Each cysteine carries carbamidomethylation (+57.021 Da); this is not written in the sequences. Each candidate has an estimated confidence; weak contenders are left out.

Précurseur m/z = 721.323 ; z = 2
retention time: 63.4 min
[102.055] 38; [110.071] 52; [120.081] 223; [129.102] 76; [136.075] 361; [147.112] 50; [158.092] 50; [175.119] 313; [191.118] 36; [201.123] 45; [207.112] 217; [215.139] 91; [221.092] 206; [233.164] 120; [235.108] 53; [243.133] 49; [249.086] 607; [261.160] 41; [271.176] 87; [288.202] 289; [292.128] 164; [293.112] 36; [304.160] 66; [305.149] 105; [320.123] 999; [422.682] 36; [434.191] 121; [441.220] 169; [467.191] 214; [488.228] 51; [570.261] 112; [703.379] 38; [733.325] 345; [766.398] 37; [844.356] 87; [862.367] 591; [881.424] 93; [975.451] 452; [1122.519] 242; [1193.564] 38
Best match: (+27.99)-GYAFIEYEHER
Certainty: 0.85
Other candidates: something unlisted, 0.15
Elemental formula: C66H88N16O21; Monoisotopic mass: 1440.6310 Da; Bond coverage: 9 of 10; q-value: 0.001; Protein match: U1 small nuclear ribonucleoprotein 70 kDa (SNRNP70, P08621); Position in protein: 145-155; Neutral mass: 1440.631 Da; Order not shown by the fragments: G1-Y2
Interpreted peaks:
imm E 102.055
imm H 110.071
imm F 120.081
imm Y 136.075
y_1-NH3 158.092
y_1 175.119
internal YA-CO 207.112
internal IE-CO 215.139
a_2 221.092
internal FI-CO 233.164
internal YA 235.108
internal IE 243.133
b_2 249.086
internal FI 261.160
a_3 292.128
internal EY 293.112
y_2 304.160
b_3 320.123
y_6-H2O^2+ 422.682
y_3 441.220
b_4 467.191
y_7^2+ 488.228
y_4 570.261
y_5 733.325
y_6-H2O 844.356
y_6 862.367
y_7 975.451
y_8 1122.519
y_9 1193.564

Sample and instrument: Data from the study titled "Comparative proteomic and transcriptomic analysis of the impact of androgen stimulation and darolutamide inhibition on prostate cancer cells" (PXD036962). Source species: Homo sapiens. Experimental condition: strain: VCaP; material: prostate cancer cell line. The protease here was trypsin. Instrument: Q Exactive Plus; fragmentation: HCD.